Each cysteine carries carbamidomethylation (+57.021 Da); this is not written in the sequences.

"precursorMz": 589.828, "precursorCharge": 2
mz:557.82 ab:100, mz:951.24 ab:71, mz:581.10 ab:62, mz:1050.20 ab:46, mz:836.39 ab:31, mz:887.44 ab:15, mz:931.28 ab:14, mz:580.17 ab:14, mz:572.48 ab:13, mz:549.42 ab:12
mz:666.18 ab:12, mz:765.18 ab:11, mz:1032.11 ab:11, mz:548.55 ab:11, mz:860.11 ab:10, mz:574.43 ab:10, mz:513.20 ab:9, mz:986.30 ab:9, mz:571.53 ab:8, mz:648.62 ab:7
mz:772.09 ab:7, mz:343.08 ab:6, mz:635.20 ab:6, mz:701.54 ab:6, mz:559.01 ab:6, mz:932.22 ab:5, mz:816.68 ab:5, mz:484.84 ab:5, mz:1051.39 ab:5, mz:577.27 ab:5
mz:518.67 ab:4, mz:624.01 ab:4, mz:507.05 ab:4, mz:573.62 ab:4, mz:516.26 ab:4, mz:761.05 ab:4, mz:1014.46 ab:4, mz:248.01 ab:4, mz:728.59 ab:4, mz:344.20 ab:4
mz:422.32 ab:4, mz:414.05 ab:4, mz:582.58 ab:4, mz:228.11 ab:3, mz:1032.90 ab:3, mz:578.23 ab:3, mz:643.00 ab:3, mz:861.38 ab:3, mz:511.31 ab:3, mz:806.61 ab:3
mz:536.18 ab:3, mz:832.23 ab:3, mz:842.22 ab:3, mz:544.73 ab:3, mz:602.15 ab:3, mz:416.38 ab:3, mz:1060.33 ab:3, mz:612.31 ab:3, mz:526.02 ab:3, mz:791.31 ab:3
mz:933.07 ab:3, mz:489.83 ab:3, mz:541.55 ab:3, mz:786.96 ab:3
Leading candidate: KVDAVM(+15.99)TVATK (0.99)
Intensity explained: 47%
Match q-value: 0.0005
Observed mass: 1177.641 Da
Residues whose order the peaks leave open: M6-T7, T10-K11
Peak assignments: 951.24 is y(9), 581.10 is prec-H2O^2, 1050.20 is y(10), 836.39 is y(8), 931.28 is b(9), 666.18 is y(6), 765.18 is y(7), 860.11 is b(8), 513.20 is b(5), 343.08 is b(3), 932.22 is b(9)+i, 1051.39 is y(10)+i, 761.05 is b(7), 1014.46 is b(10)-H2O, 248.01 is y(2), 414.05 is b(4), 228.11 is b(2), 842.22 is b(8)-H2O

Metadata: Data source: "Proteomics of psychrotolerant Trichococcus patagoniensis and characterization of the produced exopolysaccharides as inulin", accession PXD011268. The biological material was derived from Trichococcus patagoniensis. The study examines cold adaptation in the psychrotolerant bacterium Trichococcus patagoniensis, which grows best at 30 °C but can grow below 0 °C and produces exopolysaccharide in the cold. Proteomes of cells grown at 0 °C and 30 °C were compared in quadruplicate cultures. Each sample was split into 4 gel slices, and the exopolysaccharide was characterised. Experimental condition: strain: DSM 18806T; material: cells; treatment: growth at 30 °C; extract: French press lysate, in-gel tryptic digest; fraction: gel slice c. Digestion was done with trypsin. MS instrument: LTQ Orbitrap | fragmentation: CID. Fragments were measured at unit resolution, so match them within 0.5 m/z.